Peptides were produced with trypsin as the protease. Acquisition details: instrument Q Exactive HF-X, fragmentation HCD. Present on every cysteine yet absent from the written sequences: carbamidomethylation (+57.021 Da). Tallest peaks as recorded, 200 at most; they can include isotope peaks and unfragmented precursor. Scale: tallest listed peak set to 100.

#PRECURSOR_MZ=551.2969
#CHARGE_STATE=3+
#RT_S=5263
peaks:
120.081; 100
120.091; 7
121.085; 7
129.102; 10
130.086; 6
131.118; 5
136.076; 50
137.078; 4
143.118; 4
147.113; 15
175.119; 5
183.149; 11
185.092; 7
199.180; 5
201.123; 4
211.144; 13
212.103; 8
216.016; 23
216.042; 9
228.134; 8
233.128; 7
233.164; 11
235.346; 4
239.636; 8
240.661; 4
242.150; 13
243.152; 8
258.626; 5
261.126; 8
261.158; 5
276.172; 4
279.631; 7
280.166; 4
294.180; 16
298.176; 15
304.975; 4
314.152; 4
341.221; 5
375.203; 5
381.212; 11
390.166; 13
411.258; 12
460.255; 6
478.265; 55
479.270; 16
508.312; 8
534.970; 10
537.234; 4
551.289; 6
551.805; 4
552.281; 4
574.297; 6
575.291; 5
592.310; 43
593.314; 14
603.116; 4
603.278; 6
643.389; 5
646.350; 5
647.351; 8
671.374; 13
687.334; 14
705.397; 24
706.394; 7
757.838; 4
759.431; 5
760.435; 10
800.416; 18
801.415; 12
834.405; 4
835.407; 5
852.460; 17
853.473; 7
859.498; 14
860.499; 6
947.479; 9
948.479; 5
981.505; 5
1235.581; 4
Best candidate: IPISPYEFLNPSFK, confident
Formula: C81H118N16O21 | Calculated monoisotopic mass: 1650.8657 Da | Mass error: +1.9 ppm | Share of listed intensity explained: 72% | Cleavages seen: 11 of 13 | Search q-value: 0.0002 | Precursor neutral mass: 1650.869 Da | Order not shown by the fragments: I1-P2, I3-S4
Fragment annotation:
120.08: immonium F
478.27: y(4)
136.08: immonium Y
592.31: y(5)
705.40: y(6)
800.42: b(7)
852.46: y(7)
294.18: y(2)
479.27: y(4) isotope
298.18: int. PIS
147.11: y(1)
593.31: y(5) isotope
687.33: int. PISPYE
211.14: b(2)
671.37: b(6)
390.17: int. PYE
801.42: b(7) isotope
411.26: b(4)
233.16: int. FL-CO
183.15: a(2)
381.21: y(3)
129.10: y(1)-H2O
947.48: b(8)
228.13: int. LN
212.10: int. NP
239.64: y(4)++
508.31: b(5)
185.09: int. SP
121.09: immonium F isotope
706.39: y(6) isotope
130.09: y(1)-NH3
574.30: y(5)-H2O
460.26: y(4)-H2O
948.48: b(8) isotope
375.20: int. FLN
261.16: int. FL
981.51: y(8)
137.08: immonium Y isotope
280.17: int. PIS-H2O
276.17: y(2)-H2O
201.12: int. IS
537.23: int. PYEF